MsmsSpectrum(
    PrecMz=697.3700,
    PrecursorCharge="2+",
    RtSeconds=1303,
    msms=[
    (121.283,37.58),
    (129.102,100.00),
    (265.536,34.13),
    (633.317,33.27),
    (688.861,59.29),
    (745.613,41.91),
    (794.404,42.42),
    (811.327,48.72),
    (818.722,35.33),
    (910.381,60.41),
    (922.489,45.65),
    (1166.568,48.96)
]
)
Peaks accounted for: 633.317 [y10++]; 688.861 [prec-NH3++]; 794.404 [y6]; 922.489 [y7]; 1166.568 [y9]
Proposed peptides: {"KVDEKDVEYLR": "90%"}
Monoisotopic mass: 1392.7249 Da
Protein match: FAD-binding oxidoreductase (CPZ25_002245, A0A4P9C684)
Precursor neutral mass: 1392.725 Da

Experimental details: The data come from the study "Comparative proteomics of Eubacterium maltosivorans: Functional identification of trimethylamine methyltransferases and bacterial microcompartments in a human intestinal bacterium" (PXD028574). Sampled organism(s): Eubacterium maltosivorans. Conditions of this sample: material: cells; medium: basal medium with 2.5 g/L peptone and 2.5 g/L yeast extract; treatment: choline; dose: 20 mM; time: late exponential phase. Digestion protease: trypsin. Which instrument and fragmentation? Orbitrap Exploris 480 and HCD.